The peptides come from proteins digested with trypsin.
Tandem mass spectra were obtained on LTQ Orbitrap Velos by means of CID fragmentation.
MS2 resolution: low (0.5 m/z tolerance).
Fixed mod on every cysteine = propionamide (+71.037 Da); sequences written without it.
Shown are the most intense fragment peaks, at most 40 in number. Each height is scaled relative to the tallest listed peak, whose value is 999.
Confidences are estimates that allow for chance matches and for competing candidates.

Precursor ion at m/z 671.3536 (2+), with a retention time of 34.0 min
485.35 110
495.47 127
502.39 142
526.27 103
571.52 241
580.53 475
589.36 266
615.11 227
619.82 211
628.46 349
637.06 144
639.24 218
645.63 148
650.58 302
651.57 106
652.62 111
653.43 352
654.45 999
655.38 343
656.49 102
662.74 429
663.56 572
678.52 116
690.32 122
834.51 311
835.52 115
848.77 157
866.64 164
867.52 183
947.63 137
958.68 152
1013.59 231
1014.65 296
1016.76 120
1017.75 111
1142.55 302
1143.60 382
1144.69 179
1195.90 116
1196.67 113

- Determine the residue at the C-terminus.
  Lysine (K)

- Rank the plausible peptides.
  AKEFTDQYLVK
Chance of being right: 95%

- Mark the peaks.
  y5 at 650.58 | y7 +TD at 866.64 | y8 +F at 1013.59 | y9 +E at 1142.55 | precursor-H2O++ at 662.74 | y5 iso1 at 651.57

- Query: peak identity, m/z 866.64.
  m/z 866.64 is y7: the last 7 residues (TDQYLVK), charge 1+.

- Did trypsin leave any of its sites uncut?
  n = 1; after K2.

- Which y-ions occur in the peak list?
  y5, y7, y8 and y9.